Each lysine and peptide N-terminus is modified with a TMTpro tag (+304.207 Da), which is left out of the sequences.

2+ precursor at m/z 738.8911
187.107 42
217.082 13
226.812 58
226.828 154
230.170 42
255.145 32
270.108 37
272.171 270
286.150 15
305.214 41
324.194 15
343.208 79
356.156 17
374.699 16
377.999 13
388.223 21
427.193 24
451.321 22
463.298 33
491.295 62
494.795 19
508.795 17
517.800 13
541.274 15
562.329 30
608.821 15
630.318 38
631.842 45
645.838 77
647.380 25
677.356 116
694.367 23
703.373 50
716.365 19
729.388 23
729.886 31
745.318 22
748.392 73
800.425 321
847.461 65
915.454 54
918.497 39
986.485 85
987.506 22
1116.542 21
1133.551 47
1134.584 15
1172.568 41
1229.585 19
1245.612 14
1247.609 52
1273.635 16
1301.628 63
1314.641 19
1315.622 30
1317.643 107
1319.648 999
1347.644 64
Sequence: WADAVASERPA
Certainty: 99%
Modifications: only the fixed ones
Molecular formula: C59[13C]7H102N16[15N]2O20
Calculated monoisotopic mass: 1475.7693 Da
Precursor error: -1.1 ppm
Explained intensity: 34%
Cleavages seen: 9 of 10
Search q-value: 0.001
Observed mass: 1475.768 Da
Stretches of unproven order: S7-E8
Annotated peaks:
187.107 → y_2+
305.214 → intact tag
343.208 → y_3+
463.298 → a_1+
491.295 → b_1+
541.274 → y_5-H2O+
562.329 → b_2+
630.318 → y_6+
645.838 → b_9++
677.356 → b_3+
694.367 → b_10++
729.388 → y_7+
729.886 → precursor-H2O++
748.392 → b_4+
800.425 → y_8+
847.461 → b_5+
915.454 → y_9+
918.497 → b_6+
986.485 → y_10+
1273.635 → b_9-NH3+

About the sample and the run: Enzymatic digestion was performed using trypsin. Analysis was carried out on Orbitrap Fusion Lumos.